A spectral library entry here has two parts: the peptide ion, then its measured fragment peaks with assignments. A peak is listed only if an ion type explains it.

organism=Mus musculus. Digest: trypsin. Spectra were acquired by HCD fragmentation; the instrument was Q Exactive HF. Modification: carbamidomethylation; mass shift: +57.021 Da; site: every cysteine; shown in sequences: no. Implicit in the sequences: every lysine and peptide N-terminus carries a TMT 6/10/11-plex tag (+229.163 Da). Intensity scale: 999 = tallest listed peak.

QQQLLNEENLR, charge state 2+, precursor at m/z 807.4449
158.092 192 y(1)-17
175.119 607 y(1)
200.139 119 internal-LN-28
228.134 126 internal-LN
230.170 999 whole tag
244.093 183 internal-NE
257.124 118 internal-QQ
271.176 112 y(2)-17
288.203 106 y(2)
330.233 357 a(1)
358.228 499 b(1)
373.135 105 internal-NEE
385.219 146 y(3)-17
402.246 313 y(3)
486.287 312 b(2)
531.288 292 y(4)
586.350 169 a(3)
614.346 670 b(3)
699.435 125 a(4)
727.430 480 b(4)
774.374 110 y(6)
840.514 245 b(5)
887.458 170 y(7)
954.557 128 b(6)
1000.540 155 y(8)
1083.599 98 b(7)
1128.598 98 y(9)
1256.660 151 y(10)
Conf.: 0.99